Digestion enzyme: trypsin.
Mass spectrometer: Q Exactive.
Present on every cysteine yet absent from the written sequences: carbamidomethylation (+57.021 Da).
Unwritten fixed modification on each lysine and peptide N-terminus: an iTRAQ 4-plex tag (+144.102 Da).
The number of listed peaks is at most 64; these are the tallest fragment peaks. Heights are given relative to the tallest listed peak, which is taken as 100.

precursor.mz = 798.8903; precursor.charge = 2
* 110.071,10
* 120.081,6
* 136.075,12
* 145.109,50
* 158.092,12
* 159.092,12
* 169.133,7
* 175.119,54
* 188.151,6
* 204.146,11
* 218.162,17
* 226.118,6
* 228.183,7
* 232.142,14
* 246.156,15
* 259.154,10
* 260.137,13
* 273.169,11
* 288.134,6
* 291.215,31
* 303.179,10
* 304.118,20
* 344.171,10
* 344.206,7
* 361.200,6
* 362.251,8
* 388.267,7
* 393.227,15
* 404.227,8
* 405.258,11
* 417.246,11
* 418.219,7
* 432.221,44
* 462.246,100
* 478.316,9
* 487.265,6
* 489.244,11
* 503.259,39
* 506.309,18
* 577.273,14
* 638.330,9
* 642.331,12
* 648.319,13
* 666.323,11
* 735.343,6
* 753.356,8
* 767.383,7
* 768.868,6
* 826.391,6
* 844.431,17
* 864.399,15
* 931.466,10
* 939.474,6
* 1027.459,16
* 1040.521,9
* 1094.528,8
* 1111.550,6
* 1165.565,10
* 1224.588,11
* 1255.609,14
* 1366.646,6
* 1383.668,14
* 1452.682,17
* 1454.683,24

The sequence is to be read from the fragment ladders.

The precursor, m/z 798.8903 with charge state 2+, has neutral mass 1595.766 Da.

In the y series, reading runs from the C-terminus and begins at water plus a proton (19.018):
y1 175.119: +156.101 = R
y2 361.200: +186.081 = W
y3 462.246: +101.046 = T
y4 577.273: +115.027 = possibly D
y? 844.431: +267.158 = a gap (residues unknown)
y? 931.466: +87.035 = S
y? 1094.528: +163.062 = Y
y? 1165.565: +71.037 = A
Intact peptide (MH+) less the final y ion: 431.21 = a gap (residues unknown)

Reading from the N-terminal end, the b series starts at a proton (1.007):
b1 232.142: +231.135 = S with the terminal +144.10
b2 303.179: +71.037 = A
b3 432.221: +129.042 = E
b4 503.259: +71.038 = A
b5 666.323: +163.064 = Y
b6 753.356: +87.033 = S

Result: SAEAYS(267.158 Da)(115.027 Da)TWR, incomplete where a mass is shown.

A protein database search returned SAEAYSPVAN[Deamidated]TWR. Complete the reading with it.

The gap of 267.158 is PVA, calculated 267.158.
The gap of 115.027 is N[Deamidated], calculated 115.027.
The whole peptide comes to 1595.770 Da, against 1595.766 measured.

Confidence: secure, 99%
Ion assignments: 462.246 is y3 | 175.119 is y1 | 145.109 is cleaved tag | 432.221 is b3 | 503.259 is b4 | 844.431 is y7 | 232.142 is b1 | 577.273 is y4 | 159.092 is imm W | 136.075 is imm Y | 158.092 is y1-NH3 | 204.146 is a1 | 666.323 is b5 | 931.466 is y8 | 344.171 is y2-NH3 | 303.179 is b2 | 1165.565 is y10 | 638.330 is a5 | 753.356 is b6 | 1094.528 is y9 | 404.227 is a3 | 361.200 is y2 | 735.343 is b6-H2O | 288.134 is internal TW